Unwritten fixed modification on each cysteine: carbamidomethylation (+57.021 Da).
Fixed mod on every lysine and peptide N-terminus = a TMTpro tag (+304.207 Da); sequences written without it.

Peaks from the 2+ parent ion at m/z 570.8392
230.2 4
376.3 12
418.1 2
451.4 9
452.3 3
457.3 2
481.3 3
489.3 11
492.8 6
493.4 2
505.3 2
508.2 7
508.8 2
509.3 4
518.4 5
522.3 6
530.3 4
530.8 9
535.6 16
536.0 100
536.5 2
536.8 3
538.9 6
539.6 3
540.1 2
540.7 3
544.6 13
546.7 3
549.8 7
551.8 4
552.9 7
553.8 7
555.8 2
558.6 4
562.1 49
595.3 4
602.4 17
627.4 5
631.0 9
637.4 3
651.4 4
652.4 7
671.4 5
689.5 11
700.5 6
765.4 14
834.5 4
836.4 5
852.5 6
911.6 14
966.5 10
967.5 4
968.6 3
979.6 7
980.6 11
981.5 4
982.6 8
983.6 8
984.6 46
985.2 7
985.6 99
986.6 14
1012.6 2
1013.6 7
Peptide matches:
#1 AILSYNR (prob. 99%)
Intensity explained: 24%; From protein: Secreted protein (KY5_1957c, A0A291Q657); Position in protein: 233-239; Protein's organism: Streptomyces formicae; Measured neutral mass: 1139.664 Da; Stretches of unproven order: none
Fragment assignments: 452.3 y3+ | 652.4 y5+ | 765.4 y6+ | 376.3 b1+ | 489.3 b2+ | 602.4 b3+ | 689.5 b4+ | 852.5 b5+ | 966.5 b6+ | 522.3 y4-NH3+ | 671.4 b4-H2O+ | 834.5 b5-H2O+ | 562.1 precursor-H2O++ | 967.5 b6+ isotope

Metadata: The origin of the sample is Streptomyces formicae. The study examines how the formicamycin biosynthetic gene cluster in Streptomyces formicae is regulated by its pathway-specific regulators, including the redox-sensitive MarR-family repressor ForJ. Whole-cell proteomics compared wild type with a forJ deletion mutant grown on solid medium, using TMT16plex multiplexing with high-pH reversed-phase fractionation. Digestion: trypsin. Instrument: Orbitrap Eclipse (fragmentation by CID). Fragment masses are of low resolution, good to about 0.5 m/z.